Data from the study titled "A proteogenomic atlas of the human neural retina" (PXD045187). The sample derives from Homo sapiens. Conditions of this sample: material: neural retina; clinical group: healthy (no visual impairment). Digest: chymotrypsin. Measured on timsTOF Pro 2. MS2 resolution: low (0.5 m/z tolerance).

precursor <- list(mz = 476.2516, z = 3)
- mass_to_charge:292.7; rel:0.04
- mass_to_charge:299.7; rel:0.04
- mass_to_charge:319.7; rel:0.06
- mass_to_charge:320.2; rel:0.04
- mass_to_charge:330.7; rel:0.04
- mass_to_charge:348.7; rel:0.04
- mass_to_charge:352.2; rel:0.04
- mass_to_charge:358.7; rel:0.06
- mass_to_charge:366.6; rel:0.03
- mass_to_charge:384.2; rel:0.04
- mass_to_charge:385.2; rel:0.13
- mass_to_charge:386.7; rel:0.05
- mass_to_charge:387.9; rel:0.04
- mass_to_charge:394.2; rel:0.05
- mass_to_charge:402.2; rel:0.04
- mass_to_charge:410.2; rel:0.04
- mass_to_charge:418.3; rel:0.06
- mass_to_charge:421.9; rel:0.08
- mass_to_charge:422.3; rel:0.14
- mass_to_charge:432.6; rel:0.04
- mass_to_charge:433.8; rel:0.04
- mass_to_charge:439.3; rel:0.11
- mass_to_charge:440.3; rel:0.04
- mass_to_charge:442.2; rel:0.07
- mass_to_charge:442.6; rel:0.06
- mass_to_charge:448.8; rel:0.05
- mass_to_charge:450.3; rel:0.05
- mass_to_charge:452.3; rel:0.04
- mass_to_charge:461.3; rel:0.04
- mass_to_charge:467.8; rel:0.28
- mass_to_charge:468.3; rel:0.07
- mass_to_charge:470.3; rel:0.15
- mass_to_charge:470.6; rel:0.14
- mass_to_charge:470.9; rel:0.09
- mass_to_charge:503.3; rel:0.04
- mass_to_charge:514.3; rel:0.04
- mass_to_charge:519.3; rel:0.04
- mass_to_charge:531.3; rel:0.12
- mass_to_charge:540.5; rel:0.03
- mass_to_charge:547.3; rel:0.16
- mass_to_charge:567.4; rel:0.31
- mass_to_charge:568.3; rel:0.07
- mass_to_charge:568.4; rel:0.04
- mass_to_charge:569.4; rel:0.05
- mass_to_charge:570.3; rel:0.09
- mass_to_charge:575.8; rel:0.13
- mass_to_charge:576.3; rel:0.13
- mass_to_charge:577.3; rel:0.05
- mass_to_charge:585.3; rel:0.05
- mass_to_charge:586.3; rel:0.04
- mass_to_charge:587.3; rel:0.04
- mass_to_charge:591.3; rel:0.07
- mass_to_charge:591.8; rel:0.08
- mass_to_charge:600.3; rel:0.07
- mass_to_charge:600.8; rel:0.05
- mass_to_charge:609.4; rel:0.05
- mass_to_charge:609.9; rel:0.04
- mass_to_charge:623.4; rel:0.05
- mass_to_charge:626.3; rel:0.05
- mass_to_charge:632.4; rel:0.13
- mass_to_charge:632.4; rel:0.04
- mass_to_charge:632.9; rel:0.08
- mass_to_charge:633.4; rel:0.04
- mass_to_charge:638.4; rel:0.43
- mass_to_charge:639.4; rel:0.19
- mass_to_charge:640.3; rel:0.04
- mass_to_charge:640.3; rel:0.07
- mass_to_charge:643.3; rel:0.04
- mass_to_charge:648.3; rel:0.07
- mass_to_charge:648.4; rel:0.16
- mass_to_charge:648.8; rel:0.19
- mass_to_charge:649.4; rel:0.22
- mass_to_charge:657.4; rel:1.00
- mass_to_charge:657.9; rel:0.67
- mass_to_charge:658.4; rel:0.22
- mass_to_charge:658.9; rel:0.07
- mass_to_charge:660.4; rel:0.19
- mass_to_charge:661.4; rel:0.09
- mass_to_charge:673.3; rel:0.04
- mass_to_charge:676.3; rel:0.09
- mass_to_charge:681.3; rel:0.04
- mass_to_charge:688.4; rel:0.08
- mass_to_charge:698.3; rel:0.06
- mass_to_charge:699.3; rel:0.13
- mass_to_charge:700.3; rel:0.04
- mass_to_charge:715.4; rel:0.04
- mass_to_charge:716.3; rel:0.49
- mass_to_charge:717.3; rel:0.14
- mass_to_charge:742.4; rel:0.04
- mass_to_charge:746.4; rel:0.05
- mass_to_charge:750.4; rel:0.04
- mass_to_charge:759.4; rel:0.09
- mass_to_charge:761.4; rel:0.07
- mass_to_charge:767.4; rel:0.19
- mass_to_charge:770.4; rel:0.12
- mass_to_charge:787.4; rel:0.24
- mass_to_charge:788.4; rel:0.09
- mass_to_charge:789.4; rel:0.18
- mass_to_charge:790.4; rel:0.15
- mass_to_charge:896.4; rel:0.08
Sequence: LNRFEEAKRTY
Estimated probability: 99%
Formula: C63H99N19O19; Mass error: -2.4 ppm; Explained intensity: 30%; Cleavages seen: 6 of 10; Protein match: Stress-induced-phosphoprotein 1 (STIP1, P31948); Residues whose order the peaks leave open: N2-F4, R9-Y11
Peak assignments: 421.9 b7-H2O^2 | 439.3 y3 | 440.3 y3 13C | 470.3 parent-H2O^3 | 531.3 b4 | 567.4 y4 | 568.3 y4 13C | 638.4 y5 | 639.4 y5 13C | 657.4 y10^2 | 660.4 b5 | 661.4 b5 13C | 767.4 y6 | 789.4 b6 | 896.4 y7